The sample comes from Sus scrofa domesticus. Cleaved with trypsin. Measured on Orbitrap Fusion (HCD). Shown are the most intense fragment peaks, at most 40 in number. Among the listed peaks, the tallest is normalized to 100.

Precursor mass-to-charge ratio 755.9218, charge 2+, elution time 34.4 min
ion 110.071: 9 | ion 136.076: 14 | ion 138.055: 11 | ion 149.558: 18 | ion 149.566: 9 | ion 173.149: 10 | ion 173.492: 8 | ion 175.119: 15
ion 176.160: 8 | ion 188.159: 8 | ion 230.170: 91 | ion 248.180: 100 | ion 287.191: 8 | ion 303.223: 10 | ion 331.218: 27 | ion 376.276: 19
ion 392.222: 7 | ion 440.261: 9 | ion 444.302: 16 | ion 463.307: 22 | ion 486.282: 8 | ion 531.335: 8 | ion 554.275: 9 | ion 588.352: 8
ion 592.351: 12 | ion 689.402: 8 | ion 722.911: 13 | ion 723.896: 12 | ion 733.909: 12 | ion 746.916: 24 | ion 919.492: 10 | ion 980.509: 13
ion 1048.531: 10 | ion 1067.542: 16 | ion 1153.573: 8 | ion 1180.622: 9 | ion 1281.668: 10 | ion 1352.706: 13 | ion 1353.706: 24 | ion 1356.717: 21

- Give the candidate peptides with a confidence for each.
  [+229.1629]-TLSGTTEESK[+229.1629] (prob. 99%)

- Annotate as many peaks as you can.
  {"230.17": "cleaved tag", "303.22": "a1", "331.22": "b1", "376.28": "y1", "444.30": "b2", "463.31": "y2", "531.34": "b3", "588.35": "b4", "592.35": "y3", "689.40": "b5", "746.92": "precursor-H2O(2+)", "919.49": "b7", "980.51": "y7", "1048.53": "b8", "1067.54": "y8", "1180.62": "y9"}

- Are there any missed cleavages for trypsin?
  No.

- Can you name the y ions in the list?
  y1, y2, y3, y7, y8 and y9.

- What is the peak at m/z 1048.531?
  For m/z 1048.531, the assignment is b8: the first 8 residues (TLSGTTEE), charge 1+.

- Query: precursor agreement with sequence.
  theoretical_mz=755.9219; error=-0.1 ppm.